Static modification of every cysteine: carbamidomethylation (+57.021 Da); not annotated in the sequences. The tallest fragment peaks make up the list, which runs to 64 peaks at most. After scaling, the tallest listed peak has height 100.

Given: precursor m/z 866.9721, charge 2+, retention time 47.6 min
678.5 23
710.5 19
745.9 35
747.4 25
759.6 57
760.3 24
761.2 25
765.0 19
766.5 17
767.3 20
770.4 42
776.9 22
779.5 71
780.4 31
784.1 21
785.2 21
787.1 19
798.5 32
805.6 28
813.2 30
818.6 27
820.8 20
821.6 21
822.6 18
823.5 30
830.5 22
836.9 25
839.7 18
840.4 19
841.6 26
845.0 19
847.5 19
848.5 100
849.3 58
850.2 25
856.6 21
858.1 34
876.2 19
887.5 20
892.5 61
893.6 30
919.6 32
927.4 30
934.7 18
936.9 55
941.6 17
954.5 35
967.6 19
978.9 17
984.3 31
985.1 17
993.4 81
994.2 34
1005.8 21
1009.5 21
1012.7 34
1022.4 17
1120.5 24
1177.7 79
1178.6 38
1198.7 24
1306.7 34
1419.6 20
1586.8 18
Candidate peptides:
* LTVLEGDILDEQFLK: confident, 99%
Modifications: none | Monoisotopic mass: 1731.9295 Da | Share of listed intensity explained: 29% | Cleavages seen: 7 of 14 | Protein: 3 beta-hydroxysteroid dehydrogenase/Delta 5-->4-isomerase (HSD3B, O46516) | Location: 56-70 | Stretches of unproven order: L1-L4, D7-I8, D10-E11, Q12-L14
Matched peaks: y12++ or b7-H2O+ = 710.5, y6+ = 779.5, y6+ M+1 = 780.4, b8-H2O+ = 823.5, b8+ = 841.6, precursor-H2O++ = 858.1, y7+ = 892.5, y7+ M+1 = 893.6, b9+ = 954.5, y9+ = 1120.5, y10+ = 1177.7, y10+ M+1 = 1178.6, b11+ = 1198.7, y11+ = 1306.7, b14+ = 1586.8

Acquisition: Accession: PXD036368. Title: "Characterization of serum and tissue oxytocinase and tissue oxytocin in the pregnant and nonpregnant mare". The origin of the sample is Equus caballus. The enzyme used for digestion was trypsin. MS instrument: Orbitrap Fusion. Fragment tolerance: 0.5 m/z.